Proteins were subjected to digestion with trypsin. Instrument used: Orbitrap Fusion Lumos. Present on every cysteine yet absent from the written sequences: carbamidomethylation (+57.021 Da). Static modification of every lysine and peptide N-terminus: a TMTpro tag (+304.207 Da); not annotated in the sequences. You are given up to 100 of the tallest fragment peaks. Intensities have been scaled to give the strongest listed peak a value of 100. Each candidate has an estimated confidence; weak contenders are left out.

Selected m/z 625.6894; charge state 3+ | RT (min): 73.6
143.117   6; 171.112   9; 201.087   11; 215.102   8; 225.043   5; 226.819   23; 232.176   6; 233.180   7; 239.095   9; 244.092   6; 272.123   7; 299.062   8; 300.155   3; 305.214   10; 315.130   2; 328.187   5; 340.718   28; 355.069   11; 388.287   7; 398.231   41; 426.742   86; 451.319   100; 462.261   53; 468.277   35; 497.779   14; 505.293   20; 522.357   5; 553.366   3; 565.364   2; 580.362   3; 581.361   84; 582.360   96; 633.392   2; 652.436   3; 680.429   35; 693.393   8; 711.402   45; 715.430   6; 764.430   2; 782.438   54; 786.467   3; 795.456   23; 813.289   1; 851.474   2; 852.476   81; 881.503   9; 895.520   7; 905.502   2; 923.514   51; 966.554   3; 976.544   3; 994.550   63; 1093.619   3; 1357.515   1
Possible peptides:
1. YIVDGAAVAEMK | 0.99
Chemical formula: C72[13C]14H141N15[15N]4O24S | Calculated mass: 1874.0469 Da | Error: -0.3 ppm | Explained intensity: 69% | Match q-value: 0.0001 | Observed mass: 1874.046 Da | Stretches of unproven order: none
Interpreted peaks: 451.319: y1, 582.360: y2, 581.361: b2, 852.476: b5, 994.550: b7, 782.438: y4, 923.514: b6, 711.402: y3, 468.277: b1, 680.429: b3, 795.456: b4, 201.087: AE internal, 305.214: whole tag, 171.112: AV internal, 881.503: y5, 215.102: VD internal, 693.393: y3-H2O, 272.123: VDG internal, 895.520: a6, 244.092: DGA internal, 143.117: AV-CO internal, 328.187: IVD internal, 300.155: VAE internal, 553.366: a2, 966.554: a7, 1093.619: b8, 976.544: b7-H2O, 652.436: a3, 315.130: DGAA internal, 764.430: y4-H2O, 905.502: b6-H2O